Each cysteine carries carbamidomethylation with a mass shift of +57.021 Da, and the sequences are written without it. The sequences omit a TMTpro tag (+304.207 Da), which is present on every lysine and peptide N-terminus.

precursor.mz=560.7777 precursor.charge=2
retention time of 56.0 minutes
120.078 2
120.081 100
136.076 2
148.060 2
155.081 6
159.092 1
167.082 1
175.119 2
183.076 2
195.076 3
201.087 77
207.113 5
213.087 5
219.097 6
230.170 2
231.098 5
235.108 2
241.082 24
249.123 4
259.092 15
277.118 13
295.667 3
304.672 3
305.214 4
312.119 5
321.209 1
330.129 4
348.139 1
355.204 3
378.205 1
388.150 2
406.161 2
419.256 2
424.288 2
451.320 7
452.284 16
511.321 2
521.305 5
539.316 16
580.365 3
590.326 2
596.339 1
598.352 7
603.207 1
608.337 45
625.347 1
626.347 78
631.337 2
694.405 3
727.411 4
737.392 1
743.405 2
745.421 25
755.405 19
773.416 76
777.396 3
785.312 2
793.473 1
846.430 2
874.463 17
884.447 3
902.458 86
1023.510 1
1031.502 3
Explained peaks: y2 = 219.097, y3 = 348.139, b1 = 452.284, b2 = 539.316, b3 = 626.347, b4 = 773.416, b5 = 902.458, b6 = 1031.502, y2-H2O = 201.087, y3-H2O = 330.129, b2-H2O = 521.305, b3-H2O = 608.337, b4-H2O = 755.405, b5-H2O = 884.447, a1 = 424.288, a2 = 511.321, a3 = 598.352, a4 = 745.421, a5 = 874.463, SF-CO internal = 207.113, EE-CO internal = 231.098, SF internal = 235.108, EE-H2O internal = 241.082, FE-CO internal = 249.123, EE internal = 259.092, FE internal = 277.118, FEE-H2O internal = 388.150, FEE internal = 406.161, imm. F = 120.081, cleaved tag = 305.214
Peptide matches:
#1 FSSFEEA (99%)
Chemical formula: C45[13C]7H74N8[15N]2O17
Calculated mass: 1119.5409 Da
Precursor error: -0.0 ppm
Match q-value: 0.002
Neutral mass: 1119.541 Da
Specificity: one end was not made by the enzyme
Stretches of unproven order: none

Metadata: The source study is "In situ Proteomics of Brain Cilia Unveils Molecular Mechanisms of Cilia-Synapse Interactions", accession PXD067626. Organism of origin: Mus musculus. Conditions of this sample: extract: streptavidin-enriched biotinylated proteins; fraction: fraction 3. The digestion used trypsin. Fragmentation: HCD.